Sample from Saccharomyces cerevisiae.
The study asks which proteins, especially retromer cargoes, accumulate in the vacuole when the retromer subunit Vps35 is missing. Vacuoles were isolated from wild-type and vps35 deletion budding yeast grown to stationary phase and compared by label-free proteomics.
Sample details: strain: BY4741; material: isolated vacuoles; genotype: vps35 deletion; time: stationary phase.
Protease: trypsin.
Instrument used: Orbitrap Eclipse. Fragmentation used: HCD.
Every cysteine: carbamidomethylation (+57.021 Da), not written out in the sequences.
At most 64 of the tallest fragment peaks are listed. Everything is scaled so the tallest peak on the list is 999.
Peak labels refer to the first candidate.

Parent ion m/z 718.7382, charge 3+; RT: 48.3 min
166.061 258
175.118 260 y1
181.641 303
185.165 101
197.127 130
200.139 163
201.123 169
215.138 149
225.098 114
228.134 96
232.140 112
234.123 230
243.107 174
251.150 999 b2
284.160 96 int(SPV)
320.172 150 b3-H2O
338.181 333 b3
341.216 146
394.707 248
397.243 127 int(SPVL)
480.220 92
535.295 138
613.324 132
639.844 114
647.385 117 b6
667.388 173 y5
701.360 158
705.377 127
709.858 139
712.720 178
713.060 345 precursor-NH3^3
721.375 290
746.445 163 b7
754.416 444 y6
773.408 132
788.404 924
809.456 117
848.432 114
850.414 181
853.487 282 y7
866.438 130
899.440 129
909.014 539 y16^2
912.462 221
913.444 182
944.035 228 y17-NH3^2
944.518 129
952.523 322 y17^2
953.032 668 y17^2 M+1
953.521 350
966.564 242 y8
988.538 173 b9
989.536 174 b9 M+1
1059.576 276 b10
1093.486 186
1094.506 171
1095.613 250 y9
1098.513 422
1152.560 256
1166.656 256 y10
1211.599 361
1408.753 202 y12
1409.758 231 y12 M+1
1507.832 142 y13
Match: IHSPVLVNQAELVSHELIR - 0.99
Calculated monoisotopic mass: 2153.1957 Da
Precursor mass error: -1.4 ppm
Share of listed intensity explained: 48%
Protein's organism: Saccharomyces cerevisiae
Observed mass: 2153.193 Da
Residues the ladder does not order: I1-H2, P4-L6, N8-Q9, H15-I18